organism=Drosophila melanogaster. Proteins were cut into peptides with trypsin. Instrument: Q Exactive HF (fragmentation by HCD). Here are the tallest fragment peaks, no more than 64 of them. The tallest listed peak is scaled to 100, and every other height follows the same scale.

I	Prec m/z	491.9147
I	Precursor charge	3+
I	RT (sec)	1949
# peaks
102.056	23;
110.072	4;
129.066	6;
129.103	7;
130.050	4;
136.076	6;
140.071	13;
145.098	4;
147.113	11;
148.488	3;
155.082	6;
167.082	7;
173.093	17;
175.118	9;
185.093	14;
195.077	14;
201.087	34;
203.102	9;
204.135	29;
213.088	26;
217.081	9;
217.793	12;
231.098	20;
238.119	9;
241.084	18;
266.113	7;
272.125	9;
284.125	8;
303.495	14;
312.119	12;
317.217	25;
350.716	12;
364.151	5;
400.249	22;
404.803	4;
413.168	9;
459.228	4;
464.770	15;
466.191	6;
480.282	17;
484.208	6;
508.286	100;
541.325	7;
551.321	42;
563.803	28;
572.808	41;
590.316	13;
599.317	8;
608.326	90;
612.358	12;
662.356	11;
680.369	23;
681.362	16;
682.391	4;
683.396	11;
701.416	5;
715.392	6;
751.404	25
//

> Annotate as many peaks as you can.
175.118	y1
350.716	y6(2+)
400.249	y7(2+)
464.770	y8(2+)
508.286	y9(2+)
572.808	y10(2+)
608.326	y11(2+)
541.325	y4-NH3
612.358	y5-NH3
683.396	y6-NH3
563.803	y10-H2O(2+)
599.317	y11-H2O(2+)
241.084	b2-H2O
312.119	b3-H2O
102.056	a1
231.098	a2
173.093	internal EA-CO
201.087	internal EA
217.081	internal ES

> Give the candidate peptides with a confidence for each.
EEAESEVAALNRR
Assignment confidence: near certain
Likely interfering peptide: ETAEAYLGK [z=2] - y1 147.113, y2 204.135, y3 317.217, y4 480.282, y5 551.321, y7 751.404